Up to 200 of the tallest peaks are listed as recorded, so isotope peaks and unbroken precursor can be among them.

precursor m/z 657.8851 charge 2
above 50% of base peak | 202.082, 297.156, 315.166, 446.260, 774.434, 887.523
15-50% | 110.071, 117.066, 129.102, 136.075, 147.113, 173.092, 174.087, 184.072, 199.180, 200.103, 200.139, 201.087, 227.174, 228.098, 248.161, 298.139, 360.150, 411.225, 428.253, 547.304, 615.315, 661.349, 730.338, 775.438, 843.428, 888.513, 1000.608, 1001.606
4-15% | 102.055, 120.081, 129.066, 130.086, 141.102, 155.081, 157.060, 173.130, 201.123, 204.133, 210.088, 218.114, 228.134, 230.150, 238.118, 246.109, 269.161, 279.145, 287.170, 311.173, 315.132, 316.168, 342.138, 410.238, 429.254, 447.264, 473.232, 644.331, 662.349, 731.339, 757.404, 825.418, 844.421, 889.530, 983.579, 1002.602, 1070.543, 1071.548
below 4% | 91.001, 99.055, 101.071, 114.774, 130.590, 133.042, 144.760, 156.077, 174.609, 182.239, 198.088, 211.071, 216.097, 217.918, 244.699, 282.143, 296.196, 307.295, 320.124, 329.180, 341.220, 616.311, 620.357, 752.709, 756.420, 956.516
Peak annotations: y_1 147.113; y_2 248.161; y_4 446.260; y_5 547.304; y_6 661.349; y_7 774.434; y_8 887.523; y_9 1000.608; b_2 202.082; b_3 315.166; b_4 428.253; y_1-H2O 129.102; y_1-NH3 130.086; y_2-H2O 230.150; y_6-NH3 644.331; y_7-H2O 756.420; y_7-NH3 757.404; y_9-NH3 983.579; b_2-H2O 184.072; b_3-H2O 297.156; b_3-NH3 298.139; b_4-H2O 410.238; b_4-NH3 411.225; a_2 174.087; a_3 287.170; int(SI-CO) 173.130; int(NT-H2O) 198.088; int(IL-CO) 199.180; int(LN-CO) 200.139; int(SI) 201.123; int(NT) 216.097; int(IL) 227.174; int(LN) 228.134; int(LNT-H2O) 311.173; int(LNT) 329.180; int(ILN) 341.220; b_3+i 316.168; b_4+i 429.254; y_4+i 447.264; y_6+i 662.349; y_7+i 775.438; y_8+i 888.513; y_8+2i 889.530; y_9+i 1001.606; y_9+2i 1002.602
Putative IDs:
1. NSILILNTPTTK	firm
Mods: none
Chemical formula: C58H103N15O19
Theoretical neutral mass: 1313.7555 Da
Precursor error: +0.1 ppm
Bonds covered: 9 of 11
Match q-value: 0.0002
Precursor neutral mass: 1313.756 Da
Order not shown by the fragments: N1-S2, P9-T10

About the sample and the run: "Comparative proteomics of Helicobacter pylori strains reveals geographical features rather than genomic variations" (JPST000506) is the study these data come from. Conditions of this sample: organism: Helicobacter pylori. Protease: trypsin.